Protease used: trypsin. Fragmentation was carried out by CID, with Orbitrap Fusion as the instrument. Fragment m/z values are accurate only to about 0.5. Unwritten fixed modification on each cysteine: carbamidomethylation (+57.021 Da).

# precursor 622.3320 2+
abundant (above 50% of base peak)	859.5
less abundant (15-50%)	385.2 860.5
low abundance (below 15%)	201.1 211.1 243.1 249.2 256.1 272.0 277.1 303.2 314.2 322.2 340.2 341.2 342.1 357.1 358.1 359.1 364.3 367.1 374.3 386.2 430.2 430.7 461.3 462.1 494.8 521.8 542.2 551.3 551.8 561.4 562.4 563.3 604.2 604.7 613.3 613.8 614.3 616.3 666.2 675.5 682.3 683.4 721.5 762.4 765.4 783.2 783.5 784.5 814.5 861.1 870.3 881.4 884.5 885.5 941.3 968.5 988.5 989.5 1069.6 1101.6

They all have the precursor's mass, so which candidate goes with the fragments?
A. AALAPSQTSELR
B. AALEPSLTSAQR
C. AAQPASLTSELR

The answer is B. Counting the matched b and y ions gives 7 for A, 19 for B and 3 for C.

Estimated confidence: 99%
Explained peaks: 374.3 y3; 461.3 y4; 562.4 y5; 859.5 y8; 430.2 y8^2; 988.5 y9; 494.8 y9^2; 256.1 b3; 385.2 b4; 682.3 b7; 783.5 b8; 1069.6 b11; 357.1 a4 or y3-NH3; 551.3 b6-H2O or y10^2; 613.3 precursor-H2O^2; 386.2 b4 13C; 563.3 y5 13C; 683.4 b7 13C; 784.5 b8 13C; 860.5 y8 13C; 989.5 y9 13C